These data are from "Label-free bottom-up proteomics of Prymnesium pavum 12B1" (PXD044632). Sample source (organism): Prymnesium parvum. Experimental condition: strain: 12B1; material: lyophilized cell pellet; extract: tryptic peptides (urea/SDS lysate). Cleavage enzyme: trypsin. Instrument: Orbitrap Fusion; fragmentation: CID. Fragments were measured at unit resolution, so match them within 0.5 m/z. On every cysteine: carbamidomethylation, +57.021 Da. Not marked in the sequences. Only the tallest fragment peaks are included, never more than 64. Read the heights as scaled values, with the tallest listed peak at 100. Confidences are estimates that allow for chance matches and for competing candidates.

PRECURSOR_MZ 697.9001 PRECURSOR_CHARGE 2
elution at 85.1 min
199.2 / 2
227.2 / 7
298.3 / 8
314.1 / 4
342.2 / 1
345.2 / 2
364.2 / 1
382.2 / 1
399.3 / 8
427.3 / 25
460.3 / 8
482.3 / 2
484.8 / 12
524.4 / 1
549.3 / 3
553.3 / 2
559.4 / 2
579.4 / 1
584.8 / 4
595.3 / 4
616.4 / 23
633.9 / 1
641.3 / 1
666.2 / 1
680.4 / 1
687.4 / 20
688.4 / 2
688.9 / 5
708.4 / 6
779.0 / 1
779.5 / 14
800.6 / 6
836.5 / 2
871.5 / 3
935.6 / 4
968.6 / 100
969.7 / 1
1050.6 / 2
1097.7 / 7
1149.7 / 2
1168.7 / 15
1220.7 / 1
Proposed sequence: LLAEPALAGVDVAR, 99%
Mods: none | Precursor error: -5.2 ppm | Intensity explained: 93% | Bonds covered: 11 of 13 | Organism: Prymnesium parvum
Peak labels:
968.6	y10
427.3	b4
616.4	y6
687.4	y7
1168.7	y12
779.5	b8
484.8	y10^2
298.3	b3
460.3	y4
399.3	a4
227.2	b2
1097.7	y11
708.4	b7
800.6	y8
688.9	parent-H2O^2
935.6	b10
595.3	b6
584.8	y12^2
549.3	y11^2
871.5	y9
559.4	y5
345.2	y3
199.2	a2
1050.6	b11
688.4	y7 M+1
1149.7	b12
969.7	y10 M+1
524.4	b5